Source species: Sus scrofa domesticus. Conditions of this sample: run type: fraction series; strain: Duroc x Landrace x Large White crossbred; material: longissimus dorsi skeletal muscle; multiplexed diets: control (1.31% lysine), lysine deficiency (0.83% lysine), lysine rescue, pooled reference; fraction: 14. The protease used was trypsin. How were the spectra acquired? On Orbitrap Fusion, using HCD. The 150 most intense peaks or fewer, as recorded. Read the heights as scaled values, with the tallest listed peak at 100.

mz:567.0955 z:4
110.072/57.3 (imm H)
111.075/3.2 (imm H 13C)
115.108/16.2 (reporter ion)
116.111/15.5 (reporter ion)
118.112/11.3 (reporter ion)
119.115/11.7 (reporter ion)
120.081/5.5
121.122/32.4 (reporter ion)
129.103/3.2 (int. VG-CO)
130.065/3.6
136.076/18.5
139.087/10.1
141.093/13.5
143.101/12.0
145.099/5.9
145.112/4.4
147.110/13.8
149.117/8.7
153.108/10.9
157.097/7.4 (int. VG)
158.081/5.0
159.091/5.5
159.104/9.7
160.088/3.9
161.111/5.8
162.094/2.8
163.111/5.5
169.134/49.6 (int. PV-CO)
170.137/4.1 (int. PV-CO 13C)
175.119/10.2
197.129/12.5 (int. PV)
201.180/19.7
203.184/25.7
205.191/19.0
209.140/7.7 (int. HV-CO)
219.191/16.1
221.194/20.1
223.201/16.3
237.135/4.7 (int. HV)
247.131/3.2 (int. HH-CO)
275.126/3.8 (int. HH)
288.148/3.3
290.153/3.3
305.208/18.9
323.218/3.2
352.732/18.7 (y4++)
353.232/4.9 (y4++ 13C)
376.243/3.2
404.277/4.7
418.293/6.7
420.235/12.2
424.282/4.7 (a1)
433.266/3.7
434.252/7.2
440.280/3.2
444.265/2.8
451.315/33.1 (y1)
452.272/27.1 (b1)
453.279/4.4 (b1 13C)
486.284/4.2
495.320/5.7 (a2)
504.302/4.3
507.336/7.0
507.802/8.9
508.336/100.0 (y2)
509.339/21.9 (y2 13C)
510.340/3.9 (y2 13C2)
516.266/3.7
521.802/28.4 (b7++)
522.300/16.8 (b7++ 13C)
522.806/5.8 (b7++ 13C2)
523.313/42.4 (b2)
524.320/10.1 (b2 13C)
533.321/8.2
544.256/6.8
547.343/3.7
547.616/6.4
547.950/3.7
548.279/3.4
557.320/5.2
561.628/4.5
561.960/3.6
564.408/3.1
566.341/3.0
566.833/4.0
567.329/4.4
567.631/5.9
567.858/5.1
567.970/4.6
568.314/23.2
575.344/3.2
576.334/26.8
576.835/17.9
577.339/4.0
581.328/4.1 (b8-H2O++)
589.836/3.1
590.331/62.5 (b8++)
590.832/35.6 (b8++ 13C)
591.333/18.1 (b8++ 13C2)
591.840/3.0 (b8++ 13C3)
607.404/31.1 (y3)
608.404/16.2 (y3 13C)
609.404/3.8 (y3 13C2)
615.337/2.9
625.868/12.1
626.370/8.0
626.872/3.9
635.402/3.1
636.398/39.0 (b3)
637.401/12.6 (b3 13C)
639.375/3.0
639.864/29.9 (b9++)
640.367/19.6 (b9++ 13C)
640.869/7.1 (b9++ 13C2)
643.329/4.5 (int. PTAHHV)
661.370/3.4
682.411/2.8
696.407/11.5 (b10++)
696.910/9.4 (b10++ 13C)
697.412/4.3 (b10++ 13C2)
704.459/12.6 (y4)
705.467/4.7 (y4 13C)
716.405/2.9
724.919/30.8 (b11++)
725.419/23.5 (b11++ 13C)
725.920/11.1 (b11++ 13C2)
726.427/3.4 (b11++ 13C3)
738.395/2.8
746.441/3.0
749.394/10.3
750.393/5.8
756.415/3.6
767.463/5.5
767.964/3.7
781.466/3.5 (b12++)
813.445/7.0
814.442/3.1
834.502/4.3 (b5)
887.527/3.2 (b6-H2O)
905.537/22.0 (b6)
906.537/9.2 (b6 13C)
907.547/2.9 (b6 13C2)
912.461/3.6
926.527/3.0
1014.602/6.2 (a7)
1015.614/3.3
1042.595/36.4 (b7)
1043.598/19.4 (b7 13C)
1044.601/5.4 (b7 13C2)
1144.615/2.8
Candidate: [iTRAQ8plex]-FALPTAHHVLGLPVGK[iTRAQ8plex]
Assignment confidence: very high
Lower-ranked matches: nothing close
Modified residues: an iTRAQ 8-plex tag on the N-terminus and an iTRAQ 8-plex tag on K16; Theoretical neutral mass: 2264.3619 Da; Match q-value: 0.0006; Measured neutral mass: 2264.353 Da